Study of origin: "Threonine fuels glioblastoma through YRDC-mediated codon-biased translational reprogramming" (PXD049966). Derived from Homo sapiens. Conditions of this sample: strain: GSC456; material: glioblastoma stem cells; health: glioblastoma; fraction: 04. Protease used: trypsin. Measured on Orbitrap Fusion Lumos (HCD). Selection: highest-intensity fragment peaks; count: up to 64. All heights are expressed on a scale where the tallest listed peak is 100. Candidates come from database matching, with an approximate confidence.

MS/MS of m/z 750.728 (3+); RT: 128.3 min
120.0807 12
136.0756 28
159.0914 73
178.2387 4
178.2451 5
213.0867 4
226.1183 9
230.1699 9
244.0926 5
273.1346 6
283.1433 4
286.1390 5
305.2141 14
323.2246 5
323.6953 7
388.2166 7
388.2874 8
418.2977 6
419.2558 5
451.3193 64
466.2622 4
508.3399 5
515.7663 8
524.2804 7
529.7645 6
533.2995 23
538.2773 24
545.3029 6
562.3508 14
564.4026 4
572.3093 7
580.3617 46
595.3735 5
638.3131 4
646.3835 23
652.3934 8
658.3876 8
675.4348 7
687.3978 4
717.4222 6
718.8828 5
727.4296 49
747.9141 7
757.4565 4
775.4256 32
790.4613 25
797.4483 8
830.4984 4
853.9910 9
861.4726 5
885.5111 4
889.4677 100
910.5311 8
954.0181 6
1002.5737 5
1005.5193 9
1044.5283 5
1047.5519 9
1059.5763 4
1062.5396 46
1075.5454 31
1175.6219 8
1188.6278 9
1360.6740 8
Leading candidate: [TMTpro]-NNLENWIGDYFEK[TMTpro]
Conf.: 99%
Modifications: a TMTpro tag on the N-terminus and a TMTpro tag on K13; Share of listed intensity explained: 69%; Bond coverage: 12 of 12; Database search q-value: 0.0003; Species: Homo sapiens
Peak identities: [(451.32, "y1 +K[TMTpro]"), (580.36, "y2 +E"), (727.43, "y3 +F"), (1005.52, "y5 +DY"), (1062.54, "y6 +G"), (1175.62, "y7 +I"), (419.26, "b1 +[TMTpro]-N"), (533.30, "b2 +N"), (646.38, "b3 +L"), (775.43, "b4 +E"), (889.47, "b5 +N"), (1075.55, "b6 +W"), (1188.63, "b7 +I"), (1360.67, "b9 +GD"), (562.35, "y2-H2O"), (1044.53, "y6-H2O"), (861.47, "a5"), (1047.55, "a6"), (244.09, "EN internal"), (286.14, "IGD internal"), (120.08, "imm(F)"), (136.08, "imm(Y)"), (159.09, "imm(W)"), (305.21, "whole tag")]